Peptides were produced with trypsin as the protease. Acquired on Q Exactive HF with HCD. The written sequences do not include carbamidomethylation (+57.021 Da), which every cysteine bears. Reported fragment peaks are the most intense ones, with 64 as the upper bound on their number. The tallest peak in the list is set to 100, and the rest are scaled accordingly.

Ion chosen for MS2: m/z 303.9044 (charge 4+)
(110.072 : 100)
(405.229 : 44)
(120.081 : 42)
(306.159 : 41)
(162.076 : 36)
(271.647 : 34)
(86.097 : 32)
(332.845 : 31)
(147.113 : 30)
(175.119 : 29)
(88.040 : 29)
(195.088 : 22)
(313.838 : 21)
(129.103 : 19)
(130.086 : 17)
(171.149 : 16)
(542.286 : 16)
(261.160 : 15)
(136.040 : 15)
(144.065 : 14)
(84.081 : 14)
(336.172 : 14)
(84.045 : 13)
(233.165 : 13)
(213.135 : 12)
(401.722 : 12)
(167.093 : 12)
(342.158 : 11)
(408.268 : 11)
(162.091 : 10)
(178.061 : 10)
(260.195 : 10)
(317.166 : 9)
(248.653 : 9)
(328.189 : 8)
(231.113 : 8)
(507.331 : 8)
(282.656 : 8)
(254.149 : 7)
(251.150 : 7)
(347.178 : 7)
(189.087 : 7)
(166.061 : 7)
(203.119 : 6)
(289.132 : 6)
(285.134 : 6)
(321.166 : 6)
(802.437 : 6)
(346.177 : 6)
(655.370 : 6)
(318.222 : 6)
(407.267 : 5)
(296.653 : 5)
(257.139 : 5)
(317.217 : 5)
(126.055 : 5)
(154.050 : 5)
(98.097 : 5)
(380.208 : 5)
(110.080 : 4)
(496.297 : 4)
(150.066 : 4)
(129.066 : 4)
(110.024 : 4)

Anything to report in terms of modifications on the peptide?
No, none to report.

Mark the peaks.
175.119: y1, 306.159: y2, 405.229: y3, 203.119: y3²⁺, 542.286: y4, 271.647: y4²⁺, 655.370: y5, 328.189: y5²⁺, 802.437: y6, 401.722: y6²⁺, 313.838: y7³⁺, 332.845: y8³⁺, 289.132: y2-NH3, 88.040: a1, 189.087: a2, 167.093: int GH-CO, 195.088: int GH, 233.165: int FL-CO, 251.150: int LH, 257.139: int HF-CO, 261.160: int FL, 285.134: int HF, 342.158: int GHF, 86.097: imm L/I, 110.072: imm H, 120.081: imm F

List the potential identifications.
  DTGHFLHVMR [99%]